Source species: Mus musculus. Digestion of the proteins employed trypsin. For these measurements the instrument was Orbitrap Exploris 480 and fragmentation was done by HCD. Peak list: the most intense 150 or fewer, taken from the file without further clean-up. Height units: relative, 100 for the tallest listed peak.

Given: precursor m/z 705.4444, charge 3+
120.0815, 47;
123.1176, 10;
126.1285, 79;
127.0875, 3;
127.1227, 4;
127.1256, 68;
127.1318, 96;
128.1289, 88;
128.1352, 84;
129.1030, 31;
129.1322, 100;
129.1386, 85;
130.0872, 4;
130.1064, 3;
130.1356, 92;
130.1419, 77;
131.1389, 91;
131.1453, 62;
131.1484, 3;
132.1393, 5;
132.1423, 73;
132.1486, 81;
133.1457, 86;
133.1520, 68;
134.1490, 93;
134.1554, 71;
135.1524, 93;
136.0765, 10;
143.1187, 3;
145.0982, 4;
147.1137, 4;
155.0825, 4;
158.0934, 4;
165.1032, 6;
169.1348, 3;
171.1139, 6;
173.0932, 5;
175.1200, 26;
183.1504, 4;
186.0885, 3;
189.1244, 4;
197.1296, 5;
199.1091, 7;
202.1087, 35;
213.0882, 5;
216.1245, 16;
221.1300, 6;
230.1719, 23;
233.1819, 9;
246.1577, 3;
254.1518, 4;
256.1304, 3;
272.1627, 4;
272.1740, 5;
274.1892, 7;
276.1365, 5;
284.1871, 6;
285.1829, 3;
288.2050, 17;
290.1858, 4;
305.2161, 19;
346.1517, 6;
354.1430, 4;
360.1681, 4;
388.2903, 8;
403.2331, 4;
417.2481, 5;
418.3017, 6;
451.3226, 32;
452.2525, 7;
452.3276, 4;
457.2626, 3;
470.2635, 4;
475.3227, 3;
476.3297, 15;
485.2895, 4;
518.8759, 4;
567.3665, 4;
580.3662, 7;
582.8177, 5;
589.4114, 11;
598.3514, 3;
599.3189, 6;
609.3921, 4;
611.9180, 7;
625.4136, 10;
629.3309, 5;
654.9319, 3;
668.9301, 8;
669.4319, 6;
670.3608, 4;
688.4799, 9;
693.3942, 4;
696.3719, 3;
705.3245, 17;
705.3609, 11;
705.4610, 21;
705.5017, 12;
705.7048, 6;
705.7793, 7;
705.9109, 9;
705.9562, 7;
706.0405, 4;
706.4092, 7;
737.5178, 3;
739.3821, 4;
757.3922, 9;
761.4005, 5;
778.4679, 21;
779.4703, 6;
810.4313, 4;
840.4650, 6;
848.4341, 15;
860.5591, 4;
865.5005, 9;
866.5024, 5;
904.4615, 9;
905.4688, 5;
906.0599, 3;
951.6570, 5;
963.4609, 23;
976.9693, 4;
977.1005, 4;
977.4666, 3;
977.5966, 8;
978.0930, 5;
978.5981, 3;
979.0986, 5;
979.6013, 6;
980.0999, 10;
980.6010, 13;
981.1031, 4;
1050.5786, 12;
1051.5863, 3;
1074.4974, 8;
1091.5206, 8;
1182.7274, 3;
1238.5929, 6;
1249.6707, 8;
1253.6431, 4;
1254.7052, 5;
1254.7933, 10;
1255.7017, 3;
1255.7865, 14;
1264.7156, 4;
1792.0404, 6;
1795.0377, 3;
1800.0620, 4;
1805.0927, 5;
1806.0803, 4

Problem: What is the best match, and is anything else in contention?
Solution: [+304.2071]-K[+304.2071]ITIGQSPTEK[+304.2071]
Estimated confidence: confident

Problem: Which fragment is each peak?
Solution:
* 126.1285 = reporter
* 127.1227 = reporter
* 127.1256 = reporter
* 127.1318 = reporter
* 128.1289 = reporter
* 128.1352 = reporter
* 129.1322 = reporter
* 129.1386 = reporter
* 130.1356 = reporter
* 130.1419 = reporter
* 131.1389 = reporter
* 131.1453 = reporter
* 131.1484 = reporter
* 132.1393 = reporter
* 132.1423 = reporter
* 132.1486 = reporter
* 133.1457 = reporter
* 133.1520 = reporter
* 134.1490 = reporter
* 134.1554 = reporter
* 135.1524 = reporter
* 305.2161 = tag ion
* 451.3226 = y1
* 452.3276 = y1 13C
* 476.3297 = b3++
* 580.3662 = y2
* 625.4136 = b6++
* 668.9301 = b7++
* 669.4319 = b7++ 13C
* 737.5178 = b1
* 778.4679 = y4
* 779.4703 = y4 13C
* 865.5005 = y5
* 866.5024 = y5 13C
* 951.6570 = b3
* 1050.5786 = y7
* 1051.5863 = y7 13C
* 1264.7156 = y9

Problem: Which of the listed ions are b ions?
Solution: b1, b3, b6 and b7.